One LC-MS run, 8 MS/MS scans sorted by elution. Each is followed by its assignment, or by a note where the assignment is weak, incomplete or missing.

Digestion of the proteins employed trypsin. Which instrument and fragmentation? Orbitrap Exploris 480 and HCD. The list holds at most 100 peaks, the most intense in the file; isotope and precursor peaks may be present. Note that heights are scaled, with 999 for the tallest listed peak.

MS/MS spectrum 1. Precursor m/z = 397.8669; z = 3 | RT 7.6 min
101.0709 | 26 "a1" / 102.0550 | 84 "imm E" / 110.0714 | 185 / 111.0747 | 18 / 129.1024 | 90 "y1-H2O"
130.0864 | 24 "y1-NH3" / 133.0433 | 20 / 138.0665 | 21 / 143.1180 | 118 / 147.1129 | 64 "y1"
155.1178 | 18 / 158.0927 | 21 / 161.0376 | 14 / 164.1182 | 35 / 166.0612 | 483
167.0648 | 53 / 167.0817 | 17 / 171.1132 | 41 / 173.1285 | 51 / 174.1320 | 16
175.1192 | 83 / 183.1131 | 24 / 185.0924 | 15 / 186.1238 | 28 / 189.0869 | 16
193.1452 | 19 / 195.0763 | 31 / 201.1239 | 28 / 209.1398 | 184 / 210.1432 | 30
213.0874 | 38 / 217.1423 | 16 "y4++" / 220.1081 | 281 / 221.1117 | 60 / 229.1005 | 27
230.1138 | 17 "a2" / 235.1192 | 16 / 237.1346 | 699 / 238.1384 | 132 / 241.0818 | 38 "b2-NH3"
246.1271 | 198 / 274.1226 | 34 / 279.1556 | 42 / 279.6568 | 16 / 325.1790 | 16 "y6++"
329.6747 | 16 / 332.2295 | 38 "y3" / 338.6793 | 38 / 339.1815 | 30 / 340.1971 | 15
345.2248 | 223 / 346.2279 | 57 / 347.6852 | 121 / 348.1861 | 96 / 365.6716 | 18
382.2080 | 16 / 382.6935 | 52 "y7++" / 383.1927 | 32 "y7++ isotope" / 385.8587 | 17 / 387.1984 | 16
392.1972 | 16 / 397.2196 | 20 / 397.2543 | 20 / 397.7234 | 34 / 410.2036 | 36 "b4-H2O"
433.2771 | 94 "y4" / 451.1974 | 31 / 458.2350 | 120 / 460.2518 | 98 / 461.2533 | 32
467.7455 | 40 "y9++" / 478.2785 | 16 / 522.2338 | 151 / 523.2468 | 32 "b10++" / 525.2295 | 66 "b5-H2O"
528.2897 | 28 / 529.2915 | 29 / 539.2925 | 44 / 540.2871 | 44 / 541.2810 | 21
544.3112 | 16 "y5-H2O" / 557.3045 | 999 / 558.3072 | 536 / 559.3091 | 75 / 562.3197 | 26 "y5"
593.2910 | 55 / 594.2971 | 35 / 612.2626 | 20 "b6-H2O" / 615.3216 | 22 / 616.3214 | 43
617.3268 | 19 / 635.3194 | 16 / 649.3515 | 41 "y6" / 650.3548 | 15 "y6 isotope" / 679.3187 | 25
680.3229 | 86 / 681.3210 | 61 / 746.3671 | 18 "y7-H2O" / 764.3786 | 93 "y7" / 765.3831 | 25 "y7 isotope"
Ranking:
  QEGLDSETGKK - 90%

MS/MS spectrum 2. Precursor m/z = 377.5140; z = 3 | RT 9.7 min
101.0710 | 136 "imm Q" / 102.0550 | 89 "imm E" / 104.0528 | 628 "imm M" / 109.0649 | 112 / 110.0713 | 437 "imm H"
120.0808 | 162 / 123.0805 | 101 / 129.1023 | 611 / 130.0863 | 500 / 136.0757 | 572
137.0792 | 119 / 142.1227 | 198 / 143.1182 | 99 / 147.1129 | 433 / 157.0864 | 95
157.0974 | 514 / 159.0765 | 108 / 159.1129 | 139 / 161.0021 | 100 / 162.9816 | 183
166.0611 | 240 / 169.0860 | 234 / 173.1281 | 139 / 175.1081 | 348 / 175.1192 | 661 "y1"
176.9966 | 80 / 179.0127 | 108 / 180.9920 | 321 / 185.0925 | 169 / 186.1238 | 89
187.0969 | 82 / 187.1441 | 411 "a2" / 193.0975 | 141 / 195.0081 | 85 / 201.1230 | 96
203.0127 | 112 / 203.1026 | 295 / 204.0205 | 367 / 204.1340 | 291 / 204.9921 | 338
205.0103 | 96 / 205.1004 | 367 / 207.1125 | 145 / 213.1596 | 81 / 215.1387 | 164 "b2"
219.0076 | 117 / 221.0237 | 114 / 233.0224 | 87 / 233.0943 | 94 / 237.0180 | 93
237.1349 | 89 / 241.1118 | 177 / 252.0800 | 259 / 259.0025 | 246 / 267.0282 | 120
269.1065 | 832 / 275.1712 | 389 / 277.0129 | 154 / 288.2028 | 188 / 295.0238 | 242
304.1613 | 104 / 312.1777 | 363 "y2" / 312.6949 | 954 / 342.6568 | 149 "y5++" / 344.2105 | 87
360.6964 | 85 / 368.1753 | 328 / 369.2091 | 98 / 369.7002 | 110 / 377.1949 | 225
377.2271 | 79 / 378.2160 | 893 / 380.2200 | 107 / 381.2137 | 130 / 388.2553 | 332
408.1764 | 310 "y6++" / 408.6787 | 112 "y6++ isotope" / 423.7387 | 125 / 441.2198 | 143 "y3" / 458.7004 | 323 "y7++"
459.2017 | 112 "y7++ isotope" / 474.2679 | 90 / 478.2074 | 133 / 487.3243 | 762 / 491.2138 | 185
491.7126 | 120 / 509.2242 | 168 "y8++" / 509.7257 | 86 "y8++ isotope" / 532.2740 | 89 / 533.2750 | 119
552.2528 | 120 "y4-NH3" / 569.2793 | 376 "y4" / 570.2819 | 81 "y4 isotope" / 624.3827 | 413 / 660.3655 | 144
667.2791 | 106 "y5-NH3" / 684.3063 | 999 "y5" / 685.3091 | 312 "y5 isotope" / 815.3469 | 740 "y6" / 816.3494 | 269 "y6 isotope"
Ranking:
  ITTMDQEHR - 99%

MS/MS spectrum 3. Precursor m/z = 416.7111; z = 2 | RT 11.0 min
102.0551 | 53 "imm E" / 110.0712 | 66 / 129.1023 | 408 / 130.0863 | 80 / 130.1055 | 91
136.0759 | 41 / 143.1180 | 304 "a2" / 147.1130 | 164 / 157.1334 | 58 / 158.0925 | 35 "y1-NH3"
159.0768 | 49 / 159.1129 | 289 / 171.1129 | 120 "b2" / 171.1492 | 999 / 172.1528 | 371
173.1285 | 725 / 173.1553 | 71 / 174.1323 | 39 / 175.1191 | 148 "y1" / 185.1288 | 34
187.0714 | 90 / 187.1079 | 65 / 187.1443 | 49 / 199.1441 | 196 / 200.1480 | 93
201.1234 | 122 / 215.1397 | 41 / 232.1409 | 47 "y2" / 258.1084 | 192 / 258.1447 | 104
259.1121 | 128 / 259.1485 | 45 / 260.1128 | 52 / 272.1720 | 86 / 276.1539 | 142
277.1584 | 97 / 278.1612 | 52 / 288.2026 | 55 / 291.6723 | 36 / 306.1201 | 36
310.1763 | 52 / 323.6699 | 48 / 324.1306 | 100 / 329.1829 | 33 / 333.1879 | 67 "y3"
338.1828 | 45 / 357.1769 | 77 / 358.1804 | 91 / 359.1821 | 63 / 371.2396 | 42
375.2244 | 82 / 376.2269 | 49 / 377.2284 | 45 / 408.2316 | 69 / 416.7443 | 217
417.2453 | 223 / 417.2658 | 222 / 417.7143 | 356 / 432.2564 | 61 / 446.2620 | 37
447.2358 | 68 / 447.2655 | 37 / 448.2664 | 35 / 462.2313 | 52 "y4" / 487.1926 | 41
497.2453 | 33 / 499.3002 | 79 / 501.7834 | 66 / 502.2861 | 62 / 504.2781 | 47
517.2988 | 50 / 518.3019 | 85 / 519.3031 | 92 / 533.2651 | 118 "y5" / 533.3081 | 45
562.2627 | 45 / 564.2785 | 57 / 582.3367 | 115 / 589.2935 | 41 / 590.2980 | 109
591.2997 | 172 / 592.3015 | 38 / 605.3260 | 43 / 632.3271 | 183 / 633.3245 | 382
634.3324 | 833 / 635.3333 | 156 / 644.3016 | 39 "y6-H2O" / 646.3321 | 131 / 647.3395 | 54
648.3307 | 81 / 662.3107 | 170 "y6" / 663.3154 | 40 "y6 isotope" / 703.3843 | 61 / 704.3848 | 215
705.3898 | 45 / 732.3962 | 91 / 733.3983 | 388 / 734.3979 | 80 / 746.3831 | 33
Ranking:
  GLEAETGR - 90%
Apparently also in the isolation window: VVDAAVEK [z=2] - y1 147.1130, b2 199.1441, y2 276.1539, y3 375.2244, y4 446.2620, y5 517.2988, y6 632.3271

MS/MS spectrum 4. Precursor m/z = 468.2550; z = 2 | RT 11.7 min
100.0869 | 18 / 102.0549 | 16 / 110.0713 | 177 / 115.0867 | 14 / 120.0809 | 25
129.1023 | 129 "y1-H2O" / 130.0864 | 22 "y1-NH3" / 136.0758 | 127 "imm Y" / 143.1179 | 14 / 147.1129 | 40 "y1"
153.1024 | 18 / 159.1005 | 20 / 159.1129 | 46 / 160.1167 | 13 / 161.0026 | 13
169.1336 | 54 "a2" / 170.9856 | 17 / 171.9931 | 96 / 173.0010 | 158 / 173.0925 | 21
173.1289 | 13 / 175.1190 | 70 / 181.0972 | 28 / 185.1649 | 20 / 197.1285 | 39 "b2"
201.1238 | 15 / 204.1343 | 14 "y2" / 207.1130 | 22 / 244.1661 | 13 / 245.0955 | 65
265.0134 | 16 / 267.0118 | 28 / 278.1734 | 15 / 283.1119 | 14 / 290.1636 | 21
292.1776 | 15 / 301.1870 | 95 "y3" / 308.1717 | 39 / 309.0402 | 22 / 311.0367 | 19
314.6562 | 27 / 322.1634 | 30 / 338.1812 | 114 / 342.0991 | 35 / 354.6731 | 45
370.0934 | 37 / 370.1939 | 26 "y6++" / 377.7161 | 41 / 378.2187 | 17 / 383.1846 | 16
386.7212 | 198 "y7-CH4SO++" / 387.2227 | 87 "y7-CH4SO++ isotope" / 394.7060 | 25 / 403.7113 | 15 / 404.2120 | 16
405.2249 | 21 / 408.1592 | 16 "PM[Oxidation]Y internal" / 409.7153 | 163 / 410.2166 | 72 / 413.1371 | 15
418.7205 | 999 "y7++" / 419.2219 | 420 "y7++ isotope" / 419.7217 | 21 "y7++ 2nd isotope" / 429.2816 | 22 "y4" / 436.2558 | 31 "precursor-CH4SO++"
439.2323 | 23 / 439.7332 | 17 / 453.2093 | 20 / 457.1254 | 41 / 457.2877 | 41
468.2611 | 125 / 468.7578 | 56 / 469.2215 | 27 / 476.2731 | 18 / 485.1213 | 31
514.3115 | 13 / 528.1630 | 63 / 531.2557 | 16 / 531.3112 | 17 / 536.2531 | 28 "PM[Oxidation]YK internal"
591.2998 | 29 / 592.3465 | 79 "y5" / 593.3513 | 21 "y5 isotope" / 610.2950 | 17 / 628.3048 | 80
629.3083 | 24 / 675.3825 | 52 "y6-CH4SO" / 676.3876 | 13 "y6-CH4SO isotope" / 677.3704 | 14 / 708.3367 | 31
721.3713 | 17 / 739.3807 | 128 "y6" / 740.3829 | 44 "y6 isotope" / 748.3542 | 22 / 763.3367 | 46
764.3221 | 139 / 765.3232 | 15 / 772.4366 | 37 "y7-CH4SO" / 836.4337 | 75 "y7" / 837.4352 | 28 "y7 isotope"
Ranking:
  VPM[Oxidation]YKPGK - 99%

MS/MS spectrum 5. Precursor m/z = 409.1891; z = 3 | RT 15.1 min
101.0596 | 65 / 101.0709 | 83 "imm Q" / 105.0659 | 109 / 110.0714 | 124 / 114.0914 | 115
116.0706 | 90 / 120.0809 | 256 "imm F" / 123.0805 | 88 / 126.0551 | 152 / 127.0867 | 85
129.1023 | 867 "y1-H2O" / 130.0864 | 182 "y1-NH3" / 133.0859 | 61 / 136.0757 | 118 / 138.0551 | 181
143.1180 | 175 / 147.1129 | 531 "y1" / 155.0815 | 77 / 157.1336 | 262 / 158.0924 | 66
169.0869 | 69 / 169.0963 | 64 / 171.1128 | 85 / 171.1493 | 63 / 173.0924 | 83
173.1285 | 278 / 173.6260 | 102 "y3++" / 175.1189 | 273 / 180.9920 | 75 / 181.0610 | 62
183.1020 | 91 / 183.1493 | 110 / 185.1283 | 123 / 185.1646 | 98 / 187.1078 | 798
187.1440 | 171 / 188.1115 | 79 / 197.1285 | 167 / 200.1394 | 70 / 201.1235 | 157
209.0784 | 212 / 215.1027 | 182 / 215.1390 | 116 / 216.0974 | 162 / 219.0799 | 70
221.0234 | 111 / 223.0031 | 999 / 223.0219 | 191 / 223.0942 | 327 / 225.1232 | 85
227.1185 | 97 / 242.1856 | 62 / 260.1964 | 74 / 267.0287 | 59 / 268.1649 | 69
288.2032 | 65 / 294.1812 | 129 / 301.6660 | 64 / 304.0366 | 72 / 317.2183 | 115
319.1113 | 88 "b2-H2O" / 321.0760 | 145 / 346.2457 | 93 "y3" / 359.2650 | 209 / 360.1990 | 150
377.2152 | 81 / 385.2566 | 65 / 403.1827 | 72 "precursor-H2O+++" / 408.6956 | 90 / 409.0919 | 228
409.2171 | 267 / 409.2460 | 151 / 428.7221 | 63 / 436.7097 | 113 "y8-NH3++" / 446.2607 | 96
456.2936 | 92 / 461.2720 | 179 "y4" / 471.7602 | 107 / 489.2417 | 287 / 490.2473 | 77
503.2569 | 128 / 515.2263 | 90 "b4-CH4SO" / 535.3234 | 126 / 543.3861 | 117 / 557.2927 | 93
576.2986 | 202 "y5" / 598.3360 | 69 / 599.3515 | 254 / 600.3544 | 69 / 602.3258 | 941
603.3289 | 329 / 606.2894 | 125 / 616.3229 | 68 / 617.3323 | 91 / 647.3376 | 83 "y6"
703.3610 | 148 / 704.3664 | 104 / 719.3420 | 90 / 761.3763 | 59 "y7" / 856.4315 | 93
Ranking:
  [Acetyl]-M[Oxidation]FQNADDAKK - 90%

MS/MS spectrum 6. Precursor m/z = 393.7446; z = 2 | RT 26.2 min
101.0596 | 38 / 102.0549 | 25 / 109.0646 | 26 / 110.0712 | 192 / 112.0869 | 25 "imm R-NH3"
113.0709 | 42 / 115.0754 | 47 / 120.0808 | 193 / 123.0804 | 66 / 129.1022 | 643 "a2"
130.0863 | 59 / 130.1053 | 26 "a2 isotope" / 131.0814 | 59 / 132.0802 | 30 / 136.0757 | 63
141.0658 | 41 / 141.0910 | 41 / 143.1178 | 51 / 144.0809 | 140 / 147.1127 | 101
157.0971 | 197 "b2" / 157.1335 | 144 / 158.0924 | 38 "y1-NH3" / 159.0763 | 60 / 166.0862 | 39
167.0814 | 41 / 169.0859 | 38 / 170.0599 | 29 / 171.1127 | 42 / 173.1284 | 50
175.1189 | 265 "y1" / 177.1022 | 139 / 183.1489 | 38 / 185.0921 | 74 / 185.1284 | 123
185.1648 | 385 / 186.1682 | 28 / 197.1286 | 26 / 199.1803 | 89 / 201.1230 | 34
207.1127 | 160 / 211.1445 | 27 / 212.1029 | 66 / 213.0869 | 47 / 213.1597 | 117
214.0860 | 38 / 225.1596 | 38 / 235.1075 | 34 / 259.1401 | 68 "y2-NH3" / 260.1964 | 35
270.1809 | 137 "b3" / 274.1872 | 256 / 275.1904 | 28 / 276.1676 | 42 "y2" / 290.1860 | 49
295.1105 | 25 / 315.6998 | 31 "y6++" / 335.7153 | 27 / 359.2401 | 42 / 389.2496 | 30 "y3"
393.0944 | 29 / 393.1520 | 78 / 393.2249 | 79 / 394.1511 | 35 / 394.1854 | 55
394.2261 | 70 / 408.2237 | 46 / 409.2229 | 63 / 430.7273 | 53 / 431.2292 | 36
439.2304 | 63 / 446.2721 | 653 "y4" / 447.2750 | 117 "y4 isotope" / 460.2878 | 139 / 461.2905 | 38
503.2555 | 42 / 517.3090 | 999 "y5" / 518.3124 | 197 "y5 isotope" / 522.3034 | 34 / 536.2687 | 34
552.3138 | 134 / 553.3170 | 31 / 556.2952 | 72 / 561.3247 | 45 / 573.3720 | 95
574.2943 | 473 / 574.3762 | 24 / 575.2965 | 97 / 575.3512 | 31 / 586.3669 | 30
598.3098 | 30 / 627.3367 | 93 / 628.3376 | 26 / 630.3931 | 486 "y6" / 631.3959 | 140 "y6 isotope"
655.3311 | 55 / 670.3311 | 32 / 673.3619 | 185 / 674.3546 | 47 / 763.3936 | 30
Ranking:
  GVIAGLTR - 95%

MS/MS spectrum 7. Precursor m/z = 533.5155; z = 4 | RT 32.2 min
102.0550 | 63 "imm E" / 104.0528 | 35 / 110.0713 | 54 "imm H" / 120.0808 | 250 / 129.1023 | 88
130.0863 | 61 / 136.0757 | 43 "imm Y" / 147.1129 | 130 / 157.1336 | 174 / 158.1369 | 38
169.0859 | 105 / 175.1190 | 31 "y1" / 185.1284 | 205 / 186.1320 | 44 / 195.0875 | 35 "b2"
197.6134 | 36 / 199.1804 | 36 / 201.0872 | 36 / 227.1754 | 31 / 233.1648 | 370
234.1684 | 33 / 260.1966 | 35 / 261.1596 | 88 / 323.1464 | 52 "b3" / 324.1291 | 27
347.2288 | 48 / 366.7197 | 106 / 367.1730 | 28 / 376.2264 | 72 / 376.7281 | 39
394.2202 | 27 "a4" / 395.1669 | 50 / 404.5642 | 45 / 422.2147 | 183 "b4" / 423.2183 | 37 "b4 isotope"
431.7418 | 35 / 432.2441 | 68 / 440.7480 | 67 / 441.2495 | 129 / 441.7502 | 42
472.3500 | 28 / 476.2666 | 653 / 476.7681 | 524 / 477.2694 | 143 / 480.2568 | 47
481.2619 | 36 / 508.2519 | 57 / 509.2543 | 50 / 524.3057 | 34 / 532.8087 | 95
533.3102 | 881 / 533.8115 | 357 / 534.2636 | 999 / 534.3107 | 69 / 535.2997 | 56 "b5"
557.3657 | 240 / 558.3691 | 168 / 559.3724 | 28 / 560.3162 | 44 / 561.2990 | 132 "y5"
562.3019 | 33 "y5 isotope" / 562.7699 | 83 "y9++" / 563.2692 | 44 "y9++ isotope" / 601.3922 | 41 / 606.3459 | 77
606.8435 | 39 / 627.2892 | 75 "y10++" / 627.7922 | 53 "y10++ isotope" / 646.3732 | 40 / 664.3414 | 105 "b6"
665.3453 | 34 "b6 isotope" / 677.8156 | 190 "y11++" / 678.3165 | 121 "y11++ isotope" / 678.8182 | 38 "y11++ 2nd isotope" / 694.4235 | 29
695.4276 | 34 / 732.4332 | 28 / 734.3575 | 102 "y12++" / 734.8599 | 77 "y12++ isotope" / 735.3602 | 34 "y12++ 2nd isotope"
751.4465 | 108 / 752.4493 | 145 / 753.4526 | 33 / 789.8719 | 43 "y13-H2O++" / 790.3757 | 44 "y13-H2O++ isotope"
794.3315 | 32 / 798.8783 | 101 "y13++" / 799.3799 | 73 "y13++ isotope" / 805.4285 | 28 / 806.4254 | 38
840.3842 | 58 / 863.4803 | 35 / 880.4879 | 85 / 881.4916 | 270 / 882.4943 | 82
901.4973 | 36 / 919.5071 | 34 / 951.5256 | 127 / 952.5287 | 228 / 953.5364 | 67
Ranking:
  HGQVLELTEYREDPTSTR - 99%

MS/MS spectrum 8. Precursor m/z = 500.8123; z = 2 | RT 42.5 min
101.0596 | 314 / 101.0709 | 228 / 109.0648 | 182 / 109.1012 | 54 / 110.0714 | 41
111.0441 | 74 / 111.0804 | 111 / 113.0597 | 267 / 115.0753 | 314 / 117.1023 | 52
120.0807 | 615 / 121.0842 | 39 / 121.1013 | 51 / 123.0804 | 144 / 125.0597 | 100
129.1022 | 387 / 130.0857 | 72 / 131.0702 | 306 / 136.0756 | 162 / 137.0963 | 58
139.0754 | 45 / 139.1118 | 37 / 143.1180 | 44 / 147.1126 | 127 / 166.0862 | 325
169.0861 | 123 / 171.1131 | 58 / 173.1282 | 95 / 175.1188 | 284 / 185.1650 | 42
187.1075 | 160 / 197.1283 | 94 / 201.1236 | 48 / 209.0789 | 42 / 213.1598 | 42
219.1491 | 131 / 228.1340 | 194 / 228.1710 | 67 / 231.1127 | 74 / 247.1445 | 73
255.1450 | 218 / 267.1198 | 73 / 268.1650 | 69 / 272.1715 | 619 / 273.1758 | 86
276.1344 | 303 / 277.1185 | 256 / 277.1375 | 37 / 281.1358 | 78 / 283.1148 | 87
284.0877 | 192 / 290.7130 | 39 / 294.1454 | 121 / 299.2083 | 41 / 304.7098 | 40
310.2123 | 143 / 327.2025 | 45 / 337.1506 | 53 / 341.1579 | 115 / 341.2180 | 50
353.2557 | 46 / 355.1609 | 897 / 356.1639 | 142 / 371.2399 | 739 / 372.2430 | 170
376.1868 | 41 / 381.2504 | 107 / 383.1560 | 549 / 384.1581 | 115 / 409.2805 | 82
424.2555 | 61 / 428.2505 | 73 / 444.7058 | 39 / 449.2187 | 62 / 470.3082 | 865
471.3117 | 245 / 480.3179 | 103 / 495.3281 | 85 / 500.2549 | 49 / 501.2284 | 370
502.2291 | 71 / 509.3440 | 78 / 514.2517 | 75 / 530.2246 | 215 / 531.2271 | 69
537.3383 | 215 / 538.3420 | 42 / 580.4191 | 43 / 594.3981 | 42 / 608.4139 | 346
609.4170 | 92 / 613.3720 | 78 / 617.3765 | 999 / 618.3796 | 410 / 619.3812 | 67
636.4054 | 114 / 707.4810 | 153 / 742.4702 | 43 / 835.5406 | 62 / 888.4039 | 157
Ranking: unknown